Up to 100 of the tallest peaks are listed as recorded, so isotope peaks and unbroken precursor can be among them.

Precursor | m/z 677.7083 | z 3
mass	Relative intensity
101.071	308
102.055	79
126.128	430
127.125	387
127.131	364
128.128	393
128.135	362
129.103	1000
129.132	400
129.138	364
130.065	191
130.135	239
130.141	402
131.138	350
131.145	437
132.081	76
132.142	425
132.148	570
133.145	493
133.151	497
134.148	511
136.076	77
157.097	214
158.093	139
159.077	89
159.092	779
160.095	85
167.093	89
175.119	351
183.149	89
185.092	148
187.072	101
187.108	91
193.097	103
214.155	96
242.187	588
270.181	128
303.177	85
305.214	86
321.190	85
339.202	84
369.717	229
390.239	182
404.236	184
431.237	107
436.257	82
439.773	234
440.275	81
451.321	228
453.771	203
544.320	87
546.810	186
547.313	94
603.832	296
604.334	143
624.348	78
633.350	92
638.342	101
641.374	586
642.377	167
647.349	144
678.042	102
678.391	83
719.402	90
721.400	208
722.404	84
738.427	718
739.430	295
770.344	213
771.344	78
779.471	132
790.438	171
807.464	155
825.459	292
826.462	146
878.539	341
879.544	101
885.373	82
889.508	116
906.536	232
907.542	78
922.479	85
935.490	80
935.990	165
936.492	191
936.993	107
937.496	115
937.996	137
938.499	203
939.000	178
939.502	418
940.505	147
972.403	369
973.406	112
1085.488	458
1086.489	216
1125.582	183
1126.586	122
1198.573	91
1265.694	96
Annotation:
y1: 175.119
y3: 303.177
y4: 431.237
y5: 544.320
y6: 641.374
y6^2+: 321.190
y7: 738.427
y7^2+: 369.717
y8: 825.459
y9: 939.502
y10: 1125.582
b5: 807.464
b5^2+: 404.236
b6: 906.536
b6^2+: 453.771
b7^2+: 546.810
b8^2+: 603.832
b9^2+: 647.349
y1-NH3: 158.093
y6-NH3: 624.348
y7-NH3: 721.400
y9-NH3: 922.479
b4-NH3: 719.402
b5-NH3: 790.438
b6-NH3: 889.508
b9-H2O^2+: 638.342
a5: 779.471
a6: 878.539
int. SP-CO: 157.097
int. SA: 159.077
int. SP: 185.092
int. PLQ: 339.202
int. PPLQ: 436.257
immonium Q: 101.071
immonium W: 159.092
tag ion: 305.214
tag reporter: 126.128
tag reporter: 127.125
tag reporter: 127.131
tag reporter: 128.128
tag reporter: 128.135
tag reporter: 129.132
tag reporter: 129.138
tag reporter: 130.135
tag reporter: 130.141
tag reporter: 131.138
tag reporter: 131.145
tag reporter: 132.142
tag reporter: 132.148
tag reporter: 133.145
tag reporter: 133.151
tag reporter: 134.148
immonium W M+1: 160.095
b7^2+ M+1: 547.313
b8^2+ M+1: 604.334
y6 M+1: 642.377
y7-NH3 M+1: 722.404
y7 M+1: 739.430
y8 M+1: 826.462
a6 M+1: 879.544
b6 M+1: 907.542
y9 M+1: 940.505
y10 M+1: 1126.586
Peptide candidates:
1) [+304.2071]-RTSSAVWNSPPLQGAR - 99%
Modifications: a TMTpro tag on the N-terminus; Calculated mass: 2030.0982 Da; Error: +2.4 ppm; Explained intensity: 71%; Bonds covered: 10 of 15; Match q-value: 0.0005; Protein's organism: Homo sapiens; Measured neutral mass: 2030.103 Da; Stretches of unproven order: R1-A5, G14-A15

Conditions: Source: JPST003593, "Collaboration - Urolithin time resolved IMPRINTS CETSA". Material from Homo sapiens was analysed. Recorded for this sample: strain: HEK293; material: cells; fraction: 18. Digestion of the proteins employed trypsin. Data were collected with HCD fragmentation on Q Exactive.